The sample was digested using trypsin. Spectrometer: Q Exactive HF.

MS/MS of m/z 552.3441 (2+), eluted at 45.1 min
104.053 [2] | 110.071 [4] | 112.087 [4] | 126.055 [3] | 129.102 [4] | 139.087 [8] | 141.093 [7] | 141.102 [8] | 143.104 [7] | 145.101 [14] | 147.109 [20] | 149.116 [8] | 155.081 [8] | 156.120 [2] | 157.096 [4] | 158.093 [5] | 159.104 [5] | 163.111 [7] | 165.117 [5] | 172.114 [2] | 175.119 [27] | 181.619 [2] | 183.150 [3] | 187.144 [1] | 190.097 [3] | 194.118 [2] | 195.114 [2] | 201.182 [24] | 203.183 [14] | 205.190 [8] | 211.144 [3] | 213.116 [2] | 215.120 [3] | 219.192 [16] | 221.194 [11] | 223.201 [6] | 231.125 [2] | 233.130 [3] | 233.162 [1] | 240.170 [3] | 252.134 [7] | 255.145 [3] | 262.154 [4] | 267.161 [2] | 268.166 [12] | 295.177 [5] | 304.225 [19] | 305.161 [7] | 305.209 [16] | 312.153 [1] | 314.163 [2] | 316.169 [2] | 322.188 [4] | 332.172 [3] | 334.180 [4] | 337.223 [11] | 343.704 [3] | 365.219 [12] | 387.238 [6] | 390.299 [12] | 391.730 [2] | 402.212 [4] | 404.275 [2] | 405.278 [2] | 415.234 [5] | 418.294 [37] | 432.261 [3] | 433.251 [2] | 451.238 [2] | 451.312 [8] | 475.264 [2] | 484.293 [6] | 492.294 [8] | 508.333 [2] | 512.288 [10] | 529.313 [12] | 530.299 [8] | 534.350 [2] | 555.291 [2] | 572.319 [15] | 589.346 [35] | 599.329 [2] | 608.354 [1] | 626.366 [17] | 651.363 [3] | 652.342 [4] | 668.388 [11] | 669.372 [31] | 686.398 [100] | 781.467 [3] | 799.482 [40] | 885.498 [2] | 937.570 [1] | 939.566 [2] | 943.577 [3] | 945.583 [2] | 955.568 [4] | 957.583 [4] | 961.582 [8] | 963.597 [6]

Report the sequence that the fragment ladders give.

In neutral form, the 2+ precursor at m/z 552.3441 has a mass of 1102.674 Da.

We read the y series from the C-terminus, starting from water plus a proton (19.018):
y1 175.119: +156.101 = R
y2 322.188: +147.069 = F
y4 492.294: +170.106 = possibly A + V, or G + L/I (order not shown)
y5 589.346: +97.052 = P
y6 686.398: +97.052 = P
Interval from the last y ion to the full peptide (MH+): 417.28 = L/I with the terminal +304.21

Result: (itraq8)-LPP[gap 170.106]FR, incomplete where a mass is shown. Any L could be I.

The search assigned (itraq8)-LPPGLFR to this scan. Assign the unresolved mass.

The gap of 170.106 is GL, calculated 170.106.
Whole peptide: calculated 1102.681 Da, measured 1102.674.

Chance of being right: 90%
Peak annotations: 112.09: immonium R-NH3; 158.09: y1-NH3; 175.12: y1; 252.13: int. PPG; 268.17: int. PGL; 295.18: y5²⁺; 305.16: y2-NH3; 322.19: y2; 343.70: y6²⁺; 365.22: int. PPGL; 390.30: a1; 415.23: int. PGLF; 418.29: b1; 475.26: y4-NH3; 492.29: y4; 512.29: int. PPGLF; 572.32: y5-NH3; 589.35: y5; 669.37: y6-NH3; 686.40: y6